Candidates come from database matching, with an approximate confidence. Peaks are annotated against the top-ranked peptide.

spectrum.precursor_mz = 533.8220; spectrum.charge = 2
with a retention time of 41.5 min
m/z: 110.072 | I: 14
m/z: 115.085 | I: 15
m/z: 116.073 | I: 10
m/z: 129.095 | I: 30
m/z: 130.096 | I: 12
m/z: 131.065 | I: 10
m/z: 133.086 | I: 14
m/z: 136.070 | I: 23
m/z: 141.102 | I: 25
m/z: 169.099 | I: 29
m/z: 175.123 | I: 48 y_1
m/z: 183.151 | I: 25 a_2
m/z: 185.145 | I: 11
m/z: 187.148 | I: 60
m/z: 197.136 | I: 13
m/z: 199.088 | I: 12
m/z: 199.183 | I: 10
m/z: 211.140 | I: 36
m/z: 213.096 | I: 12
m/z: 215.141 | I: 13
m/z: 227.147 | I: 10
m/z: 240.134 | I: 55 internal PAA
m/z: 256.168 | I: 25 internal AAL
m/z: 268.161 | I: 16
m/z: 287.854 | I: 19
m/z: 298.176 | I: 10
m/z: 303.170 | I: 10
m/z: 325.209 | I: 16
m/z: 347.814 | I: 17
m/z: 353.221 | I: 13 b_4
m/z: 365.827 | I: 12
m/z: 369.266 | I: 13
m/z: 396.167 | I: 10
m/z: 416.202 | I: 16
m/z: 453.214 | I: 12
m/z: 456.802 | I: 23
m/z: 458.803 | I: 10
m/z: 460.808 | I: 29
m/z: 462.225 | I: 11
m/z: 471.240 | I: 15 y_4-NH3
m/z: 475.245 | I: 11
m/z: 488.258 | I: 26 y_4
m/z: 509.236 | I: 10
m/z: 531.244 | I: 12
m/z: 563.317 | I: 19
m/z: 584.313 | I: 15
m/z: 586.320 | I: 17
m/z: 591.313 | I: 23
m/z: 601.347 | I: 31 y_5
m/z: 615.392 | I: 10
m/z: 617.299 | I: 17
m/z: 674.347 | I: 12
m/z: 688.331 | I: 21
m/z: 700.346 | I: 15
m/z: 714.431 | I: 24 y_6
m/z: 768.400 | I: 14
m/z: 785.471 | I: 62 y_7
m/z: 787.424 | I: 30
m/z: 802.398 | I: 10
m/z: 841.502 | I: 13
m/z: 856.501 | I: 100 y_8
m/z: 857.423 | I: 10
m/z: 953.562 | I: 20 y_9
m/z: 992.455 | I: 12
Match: LPAALIQGQR
Reliability: confident
PTMs: none
Molecular formula: C47H83N15O13
Theoretical neutral mass: 1065.6295 Da
Explained intensity: 34%
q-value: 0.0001
Organism: Corynebacterium glutamicum
Measured neutral mass: 1065.629 Da
Order not fixed by the main ion series: Q7-Q9

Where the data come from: The sample under study is from Corynebacterium glutamicum ATCC 13032. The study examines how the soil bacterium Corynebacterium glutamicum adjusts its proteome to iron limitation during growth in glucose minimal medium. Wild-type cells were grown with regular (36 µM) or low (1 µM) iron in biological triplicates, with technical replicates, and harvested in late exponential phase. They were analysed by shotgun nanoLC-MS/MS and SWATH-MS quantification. Sample details: strain: ATCC 13032; genotype: wild type; material: cells; medium: glucose minimal medium; time: late exponential phase; treatment: regular iron; dose: 36 µM iron. The sample was digested using trypsin. Instrument for these spectra: TripleTOF 6600.